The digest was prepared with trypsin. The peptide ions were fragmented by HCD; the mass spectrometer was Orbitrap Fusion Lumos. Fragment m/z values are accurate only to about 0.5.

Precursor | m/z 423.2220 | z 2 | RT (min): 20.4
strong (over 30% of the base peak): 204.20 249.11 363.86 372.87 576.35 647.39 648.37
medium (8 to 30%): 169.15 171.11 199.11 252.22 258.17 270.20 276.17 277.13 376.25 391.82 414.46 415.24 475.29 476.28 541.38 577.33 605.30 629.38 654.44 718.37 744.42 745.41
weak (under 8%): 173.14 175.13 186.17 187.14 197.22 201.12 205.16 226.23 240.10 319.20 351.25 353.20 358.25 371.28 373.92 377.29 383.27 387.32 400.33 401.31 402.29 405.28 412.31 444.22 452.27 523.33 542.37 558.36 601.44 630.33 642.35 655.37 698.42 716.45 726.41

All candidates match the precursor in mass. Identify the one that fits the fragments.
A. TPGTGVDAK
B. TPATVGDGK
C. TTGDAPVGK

Candidate B, TPATVGDGK. The counts of b and y ions that match are 5 for A, 12 for B and 6 for C.

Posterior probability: 99%
Fragment matches: a2 at 171.11 | y2-18 at 186.17 | b2 at 199.11 | y2 at 204.20 | b3-18 at 252.22 | b3 at 270.20 | y3 at 319.20 | b4-18 at 353.20 | y4-18 at 358.25 | y8-18^2 at 363.86 | b4 at 371.28 | y8^2 at 372.87 | y4 at 376.25 | y4 iso1 at 377.29 | precursor-18^2 at 414.46 | b5-18 at 452.27 | y5 at 475.29 | y6-18 at 558.36 | y6 at 576.35 | y6 iso1 at 577.33 | y7-18 at 629.38 | b7 at 642.35 | y7 at 647.39 | y7 iso1 at 648.37 | y8-18 at 726.41 | y8 at 744.42 | y8 iso1 at 745.41